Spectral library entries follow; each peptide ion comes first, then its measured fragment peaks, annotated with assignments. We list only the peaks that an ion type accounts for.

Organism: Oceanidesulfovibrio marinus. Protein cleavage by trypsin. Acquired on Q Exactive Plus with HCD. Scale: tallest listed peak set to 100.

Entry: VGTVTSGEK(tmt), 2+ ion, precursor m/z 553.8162
157.10 (7) b2; 159.08 (4) int. GT; 173.13 (17) int. TV-CO; 183.11 (6) int. TV-H2O; 201.12 (12) int. TV
230.17 (16) tag ion; 240.13 (100) b3-H2O; 258.14 (33) b3; 339.20 (15) b4-H2O; 359.19 (4) int. GTVT
376.27 (24) y1; 440.25 (4) b5-H2O; 466.77 (10) y7-H2O(2+); 505.32 (11) y2; 544.81 (4) prec-H2O(2+)
562.34 (44) y3; 649.37 (57) y4; 732.41 (5) y5-H2O; 750.42 (81) y5; 849.49 (8) y6
How sure: confident